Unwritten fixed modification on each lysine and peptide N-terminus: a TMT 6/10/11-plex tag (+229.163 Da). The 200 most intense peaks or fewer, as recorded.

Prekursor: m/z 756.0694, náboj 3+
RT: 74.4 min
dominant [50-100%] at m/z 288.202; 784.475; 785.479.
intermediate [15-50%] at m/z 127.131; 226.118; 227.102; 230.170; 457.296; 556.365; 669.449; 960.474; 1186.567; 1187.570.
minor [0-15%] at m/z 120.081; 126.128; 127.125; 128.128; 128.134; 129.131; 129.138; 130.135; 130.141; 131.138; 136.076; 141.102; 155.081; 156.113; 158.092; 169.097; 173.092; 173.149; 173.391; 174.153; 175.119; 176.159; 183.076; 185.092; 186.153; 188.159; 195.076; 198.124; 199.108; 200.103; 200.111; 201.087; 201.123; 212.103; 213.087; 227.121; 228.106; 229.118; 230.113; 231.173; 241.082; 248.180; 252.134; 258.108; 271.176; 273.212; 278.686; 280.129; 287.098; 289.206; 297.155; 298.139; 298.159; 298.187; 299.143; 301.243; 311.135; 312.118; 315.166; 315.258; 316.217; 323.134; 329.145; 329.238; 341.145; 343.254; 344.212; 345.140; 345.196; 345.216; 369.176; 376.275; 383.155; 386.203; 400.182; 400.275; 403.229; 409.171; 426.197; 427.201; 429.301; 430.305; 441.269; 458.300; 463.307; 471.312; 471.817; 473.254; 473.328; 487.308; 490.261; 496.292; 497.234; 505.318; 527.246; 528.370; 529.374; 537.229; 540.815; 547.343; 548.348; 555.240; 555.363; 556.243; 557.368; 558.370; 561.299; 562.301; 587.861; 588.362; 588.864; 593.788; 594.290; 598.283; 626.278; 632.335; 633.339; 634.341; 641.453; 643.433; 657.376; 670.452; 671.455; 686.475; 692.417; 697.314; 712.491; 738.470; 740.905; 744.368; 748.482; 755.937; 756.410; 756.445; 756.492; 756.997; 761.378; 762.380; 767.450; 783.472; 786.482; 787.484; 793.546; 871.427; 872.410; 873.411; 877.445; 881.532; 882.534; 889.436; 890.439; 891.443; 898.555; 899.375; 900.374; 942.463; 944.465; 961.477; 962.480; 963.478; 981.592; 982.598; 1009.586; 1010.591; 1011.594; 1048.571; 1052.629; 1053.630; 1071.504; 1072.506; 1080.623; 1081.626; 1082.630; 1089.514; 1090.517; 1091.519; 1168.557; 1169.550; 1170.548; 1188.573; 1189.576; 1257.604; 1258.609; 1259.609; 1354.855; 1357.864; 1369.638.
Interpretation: NLVLDPQAPEAQEAASDIR
Match confidence: 99%
Alternatives: n/a
Modified residues: only the fixed ones | Monoisotopic mass: 2265.1804 Da | Precursor mass error: +2.6 ppm | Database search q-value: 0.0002 | Species: Drosophila melanogaster | Stretches of unproven order: none
Assignments: 175.12 is y1 | 288.20 is y2 | 403.23 is y3 | 490.26 is y4 | 561.30 is y5 | 632.34 is y6 | 761.38 is y7 | 889.44 is y8 | 960.47 is y9 | 1089.51 is y10 | 1186.57 is y11 | 593.79 is y11^2+ | 1257.60 is y12 | 344.21 is b1 | 457.30 is b2 | 556.37 is b3 | 669.45 is b4 | 784.48 is b5 | 881.53 is b6 | 1009.59 is b7 | 1080.62 is b8 | 158.09 is y1-NH3 | 271.18 is y2-NH3 | 386.20 is y3-NH3 | 871.43 is y8-H2O | 872.41 is y8-NH3 | 942.46 is y9-H2O | 1071.50 is y10-H2O | 1168.56 is y11-H2O | 1169.55 is y11-NH3 | 767.45 is b5-NH3 | 316.22 is a1 | 429.30 is a2 | 528.37 is a3 | 641.45 is a4 | 981.59 is a7 | 1052.63 is a8 | 141.10 is internal-AP-CO | 169.10 is internal-AP | 173.09 is internal-EA-CO | 183.08 is internal-EA-H2O | 185.09 is internal-DP-CO | 198.12 is internal-PQ-CO | 199.11 is internal-PE-CO | 200.10 is internal-QA | 201.09 is internal-EA | 201.12 is internal-LD-CO | 212.10 is internal-AAS-H2O | 213.09 is internal-DP | 226.12 is internal-PQ | 227.10 is internal-PE | 229.12 is internal-LD | 230.11 is internal-AAS | 258.11 is internal-QE | 280.13 is internal-APE-H2O | 297.16 is internal-PQA | 298.14 is internal-APE | 311.14 is internal-EAQ-H2O | 329.15 is internal-EAQ | 341.15 is internal-DPQ | 345.14 is internal-AASD | 369.18 is internal-APEA | 400.18 is internal-AQEA | 426.20 is internal-QAPE | 441.27 is internal-LVLD | 555.24 is internal-PEAQE | 594.29 is internal-PQAPEA | 626.28 is internal-PEAQEA | 230.17 is whole tag | 126.13 is reporter ion | 127.13 is reporter ion | 127.13 is reporter ion | 128.13 is reporter ion | 128.13 is reporter ion | 129.13 is reporter ion | 129.14 is reporter ion | 130.14 is reporter ion | 130.14 is reporter ion | 131.14 is reporter ion | 200.11 is internal-PE-CO iso1 | 227.12 is internal-PQ iso1 | 228.11 is internal-PE iso1 | 231.17 is whole tag iso1 | 289.21 is y2 iso1 | 298.16 is internal-PQA iso1 | 299.14 is internal-APE iso1 | 345.22 is b1 iso1 | 427.20 is internal-QAPE iso1 | 430.31 is a2 iso1 | 458.30 is b2 iso1 | 529.37 is a3 iso1 | 556.24 is internal-PEAQE iso1 | 557.37 is b3 iso1 | 558.37 is b3 iso2 | 562.30 is y5 iso1 | 633.34 is y6 iso1 | 634.34 is y6 iso2 | 670.45 is b4 iso1 | 671.46 is b4 iso2 | 762.38 is y7 iso1 | 785.48 is b5 iso1 | 786.48 is b5 iso2 | 787.48 is b5 iso3 | 873.41 is y8-NH3 iso1 | 882.53 is b6 iso1 | 890.44 is y8 iso1 | 891.44 is y8 iso2 | 961.48 is y9 iso1 | 962.48 is y9 iso2 | 963.48 is y9 iso3 | 982.60 is a7 iso1 | 1010.59 is b7 iso1 | 1011.59 is b7 iso2 | 1053.63 is a8 iso1 | 1072.51 is y10-H2O iso1 | 1081.63 is b8 iso1 | 1082.63 is b8 iso2 | 1090.52 is y10 iso1 | 1091.52 is y10 iso2 | 1170.55 is y11-NH3 iso1 | 1187.57 is y11 iso1 | 1188.57 is y11 iso2 | 1189.58 is y11 iso3 | 1258.61 is y12 iso1 | 1259.61 is y12 iso2

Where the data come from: Source organism: Drosophila melanogaster. Conditions of this sample: run type: fraction series; strain: w1118; material: thorax (skeletal muscle), male; mixed conditions: age 1 week and 8 weeks; fraction: 10. The peptides result from digestion with trypsin. Spectra from Orbitrap Fusion, fragmentation method HCD.